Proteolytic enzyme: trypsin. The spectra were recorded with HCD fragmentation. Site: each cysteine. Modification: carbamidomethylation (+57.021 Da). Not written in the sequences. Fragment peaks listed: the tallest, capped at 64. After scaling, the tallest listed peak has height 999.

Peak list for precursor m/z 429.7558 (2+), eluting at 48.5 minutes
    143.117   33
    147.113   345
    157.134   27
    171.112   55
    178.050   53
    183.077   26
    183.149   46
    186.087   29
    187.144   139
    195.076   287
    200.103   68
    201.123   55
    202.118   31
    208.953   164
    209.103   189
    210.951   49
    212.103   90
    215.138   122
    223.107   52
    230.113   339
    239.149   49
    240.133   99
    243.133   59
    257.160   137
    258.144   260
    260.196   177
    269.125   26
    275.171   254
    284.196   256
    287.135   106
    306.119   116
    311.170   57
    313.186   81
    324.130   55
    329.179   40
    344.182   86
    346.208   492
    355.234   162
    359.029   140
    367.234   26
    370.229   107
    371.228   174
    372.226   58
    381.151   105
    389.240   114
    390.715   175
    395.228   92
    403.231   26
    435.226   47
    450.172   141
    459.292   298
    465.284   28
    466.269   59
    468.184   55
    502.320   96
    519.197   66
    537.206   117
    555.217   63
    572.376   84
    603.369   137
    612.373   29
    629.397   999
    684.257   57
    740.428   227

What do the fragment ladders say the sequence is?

Neutral precursor mass: 857.497 Da, from m/z 429.7558 at charge 2+.

Starting from water plus a proton (19.018), the y series reads from the C-terminus:
y1 147.113: +128.095 = K
y2 275.171: +128.058 = Q
y3 346.208: +71.037 = A
y4 459.292: +113.084 = L/I
y5 572.376: +113.084 = L/I
y6 629.397: +57.021 = G
Beyond the last y ion, up to the whole peptide (MH+): 229.11 = tentatively Q + T, order unknown

We read the b series from the N-terminus, starting from a proton (1.007):
b2 230.113: +229.106 = tentatively Q + T, order unknown
b3 287.135: +57.022 = G

Putting the steps together: (229.106 Da)GLLAQK. This is not a full sequence. Any L could be I.

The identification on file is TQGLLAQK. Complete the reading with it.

Gap 229.106 -> TQ (229.106)
Total: 857.497 Da calculated, 857.497 Da from the precursor.

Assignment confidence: high, 99%
Peak annotations:
143.117	int GL-CO
147.113	y1
171.112	int GL
186.087	int QG
200.103	int AQ
202.118	a2
212.103	b2-H2O
230.113	b2
257.160	y2-H2O
258.144	y2-NH3
269.125	b3-H2O
275.171	y2
284.196	int GLL
287.135	b3
313.186	int LAQ
329.179	y3-NH3
346.208	y3
355.234	int GLLA
459.292	y4
572.376	y5
612.373	y6-NH3
629.397	y6
740.428	y7-NH3
Probable second peptide in the scan: HADGSSETIELK (3+, m/z 429.55): b2 209.103, y2 260.196, b3 324.130, b4 381.151, y3 389.240, b5 468.184, y4 502.320, b6 555.217, y5 603.369, b7 684.257